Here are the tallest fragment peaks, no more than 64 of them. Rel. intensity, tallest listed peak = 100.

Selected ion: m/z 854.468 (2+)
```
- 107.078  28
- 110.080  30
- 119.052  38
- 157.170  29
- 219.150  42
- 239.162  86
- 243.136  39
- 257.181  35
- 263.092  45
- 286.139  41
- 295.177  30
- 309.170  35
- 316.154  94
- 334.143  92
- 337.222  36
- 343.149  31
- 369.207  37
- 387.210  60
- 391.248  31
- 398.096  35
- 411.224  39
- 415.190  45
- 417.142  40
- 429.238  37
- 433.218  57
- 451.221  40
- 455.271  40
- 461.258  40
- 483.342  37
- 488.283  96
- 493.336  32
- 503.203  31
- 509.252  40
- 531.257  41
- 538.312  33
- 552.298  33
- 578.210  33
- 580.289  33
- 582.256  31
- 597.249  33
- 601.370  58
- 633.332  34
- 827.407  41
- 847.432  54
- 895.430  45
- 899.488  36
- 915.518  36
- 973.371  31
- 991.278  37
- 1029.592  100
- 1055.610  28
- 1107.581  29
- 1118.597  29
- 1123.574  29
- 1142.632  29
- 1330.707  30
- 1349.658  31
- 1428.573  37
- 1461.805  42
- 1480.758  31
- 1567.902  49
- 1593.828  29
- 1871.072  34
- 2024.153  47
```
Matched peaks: 219.150 [a2+], 488.283 [y4+], 509.252 [b4+], 580.289 [b5+], 601.370 [y5+], 895.430 [b8+], 1029.592 [y9+], 1107.581 [b10+], 1461.805 [y13+]
Putative IDs: {"FVFDAVTDVIIKNNL": "90%"}
Chemical formula: C80H126N18O23; Theoretical neutral mass: 1706.9243 Da; Share of listed intensity explained: 18%; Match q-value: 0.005; Neutral mass: 1706.921 Da; Order not fixed by the main ion series: F1-V2, F3-D4, T7-D8, V9-I10, K12-L15

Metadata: Organism(s): Homo sapiens. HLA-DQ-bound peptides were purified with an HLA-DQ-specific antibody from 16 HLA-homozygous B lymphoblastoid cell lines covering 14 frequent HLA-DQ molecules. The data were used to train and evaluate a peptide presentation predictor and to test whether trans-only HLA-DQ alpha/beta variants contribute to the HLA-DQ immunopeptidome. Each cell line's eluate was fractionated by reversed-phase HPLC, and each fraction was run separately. Sample details: run type: fraction series; strain: IHW09063; material: HLA-homozygous B lymphoblastoid cells; medium: RPMI with 15% fetal bovine serum and sodium pyruvate; extract: HLA-DQ-bound peptides (SPVL3 antibody affinity eluate); fraction: RP-HPLC fraction 26. There was no protease digestion in this experiment. Data were collected on TripleTOF 5600.